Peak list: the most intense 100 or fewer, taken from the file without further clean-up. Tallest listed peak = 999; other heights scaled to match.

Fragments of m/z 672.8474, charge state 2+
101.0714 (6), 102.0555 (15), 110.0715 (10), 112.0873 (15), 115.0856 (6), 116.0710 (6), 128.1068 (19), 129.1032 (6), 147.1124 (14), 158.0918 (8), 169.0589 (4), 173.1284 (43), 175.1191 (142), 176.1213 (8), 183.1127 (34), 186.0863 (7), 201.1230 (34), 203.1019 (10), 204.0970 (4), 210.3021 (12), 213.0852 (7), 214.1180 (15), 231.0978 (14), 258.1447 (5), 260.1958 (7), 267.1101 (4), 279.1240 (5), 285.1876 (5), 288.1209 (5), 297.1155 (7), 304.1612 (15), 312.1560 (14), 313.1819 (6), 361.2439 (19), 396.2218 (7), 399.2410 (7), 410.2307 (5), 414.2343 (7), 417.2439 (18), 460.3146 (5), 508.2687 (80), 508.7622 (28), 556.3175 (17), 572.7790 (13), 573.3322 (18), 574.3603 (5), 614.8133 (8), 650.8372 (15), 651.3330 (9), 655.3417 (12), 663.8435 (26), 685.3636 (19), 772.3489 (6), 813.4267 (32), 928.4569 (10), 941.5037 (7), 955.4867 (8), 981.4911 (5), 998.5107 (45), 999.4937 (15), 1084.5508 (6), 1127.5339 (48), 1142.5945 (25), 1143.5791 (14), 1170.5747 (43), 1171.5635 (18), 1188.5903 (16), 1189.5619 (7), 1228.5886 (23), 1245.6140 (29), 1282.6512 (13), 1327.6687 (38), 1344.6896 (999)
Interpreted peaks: {"1344.6896": "p", "175.1191": "y1", "508.2687": "y8^2+", "1127.5339": "y9-17", "998.5107": "y8-17", "1170.5747": "b10", "173.1284": "a2", "201.1230": "b2", "183.1127": "b2-18", "813.4267": "y6-17", "1245.6140": "y10", "663.8435": "p-18^2+", "1228.5886": "y10-17", "685.3636": "y5-17", "417.2439": "y3", "556.3175": "y4-17", "112.0873": "immonium R-17", "304.1612": "y2", "102.0555": "immonium E", "312.1560": "b3-18", "928.4569": "b8", "176.1213": "y1 isotope", "158.0918": "y1-17", "101.0714": "immonium Q", "772.3489": "b7", "288.1209": "internal TEG"}
Best hit: VTEGQQERLER
Confidence: secure, 99%
Monoisotopic mass: 1343.6793 Da
Intensity explained: 77%
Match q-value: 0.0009
Neutral mass: 1343.680 Da
Order not shown by the fragments: G4-E7

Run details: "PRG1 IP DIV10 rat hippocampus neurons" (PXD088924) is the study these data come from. The sample comes from Rattus norvegicus. Sample conditions: material: primary hippocampal neurons, immunoprecipitate; time: 10 days in vitro. The peptides come from proteins digested with trypsin. Note that the instrument was Q Exactive HF-X. The software merged each recognised isotope cluster into one peak at charge 1.